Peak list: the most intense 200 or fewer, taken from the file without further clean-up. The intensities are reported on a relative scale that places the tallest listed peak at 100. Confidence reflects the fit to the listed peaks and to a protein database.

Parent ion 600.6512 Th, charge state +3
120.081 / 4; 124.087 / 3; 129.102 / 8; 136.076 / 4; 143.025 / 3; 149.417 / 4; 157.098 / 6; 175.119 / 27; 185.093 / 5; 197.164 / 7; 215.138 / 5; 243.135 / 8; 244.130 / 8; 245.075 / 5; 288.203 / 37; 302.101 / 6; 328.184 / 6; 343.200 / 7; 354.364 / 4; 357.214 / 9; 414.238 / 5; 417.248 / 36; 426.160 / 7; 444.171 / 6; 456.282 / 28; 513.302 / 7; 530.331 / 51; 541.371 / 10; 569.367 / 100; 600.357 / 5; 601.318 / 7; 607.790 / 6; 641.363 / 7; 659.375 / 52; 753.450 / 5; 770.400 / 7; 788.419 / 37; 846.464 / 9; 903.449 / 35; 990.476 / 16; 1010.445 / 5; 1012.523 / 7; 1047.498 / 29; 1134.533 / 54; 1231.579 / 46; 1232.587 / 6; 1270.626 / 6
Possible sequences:
1. KDVLLPSGSDEEIEIR 99%
PTMs: none
Monoisotopic mass: 1798.9313 Da
Mass error: +0.3 ppm
Share of listed intensity explained: 87%
From protein: Queuosine 5'-phosphate N-glycosylase/hydrolase (LOC113496448, A0A7E5VT09)
Order not fixed by the main ion series: K1-D2
Fragment annotation: 157.098 [internal-PS-CO] | 175.119 [y1] | 185.093 [internal-PS] | 215.138 [internal-EI-CO] | 243.135 [internal-EI] | 244.130 [b2] | 288.203 [y2] | 343.200 [b3] | 417.248 [y3] | 444.171 [internal-PSGSD] | 456.282 [b4] | 513.302 [y4-NH3] | 530.331 [y4] | 541.371 [a5] | 569.367 [b5] | 607.790 [y11-NH3++] | 641.363 [y5-H2O] | 659.375 [y5] | 753.450 [b7] | 770.400 [y6-H2O] | 788.419 [y6] | 903.449 [y7] | 990.476 [y8] | 1012.523 [b10] | 1047.498 [y9] | 1134.533 [y10] | 1231.579 [y11] | 1232.587 [y11 M+1] | 1270.626 [b12]

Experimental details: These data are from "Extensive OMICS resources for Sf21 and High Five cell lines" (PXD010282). Organisms in this study: Spodoptera frugiperda and Trichoplusia ni. Sample conditions: strain: High Five; material: cells; extract: tryptic peptides, high pH reversed-phase prefractionated; method: MaxQuant Andromeda peak list, HCD FTMS. Protease for the digest: trypsin. Fragment m/z values are singly charged equivalents where a charge could be assigned, and as recorded otherwise.